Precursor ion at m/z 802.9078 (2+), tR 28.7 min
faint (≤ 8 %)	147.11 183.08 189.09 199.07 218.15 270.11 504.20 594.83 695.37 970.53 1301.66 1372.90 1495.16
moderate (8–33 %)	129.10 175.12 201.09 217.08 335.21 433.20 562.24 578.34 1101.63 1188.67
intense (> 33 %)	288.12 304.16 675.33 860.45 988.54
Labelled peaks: 860.45 y7 | 988.54 y8 | 304.16 y2 | 288.12 b3 | 675.33 y5 | 217.08 b2 | 175.12 y1 | 433.20 y3 | 1188.67 y10 | 1101.63 y9 | 201.09 EA internal | 562.24 y4 | 189.09 a2 | 270.11 b3-H2O | 594.83 y10^2+ | 1301.66 b12 | 199.07 b2-H2O | 970.53 y8-H2O | 183.08 EA-H2O internal
Peptide matches:
1) SEAESLKGKLEEER: almost certain, 99%
Monoisotopic mass: 1603.8053 Da
Mass error: -2.7 ppm
Explained intensity: 82%
Backbone bonds with an ion: 11 of 13
From protein: Guanine nucleotide-binding protein subunit beta-5 (GNB5, O14775)

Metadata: Sample from Homo sapiens. Peptides were generated by digestion with trypsin. Ion dissociation was performed by HCD.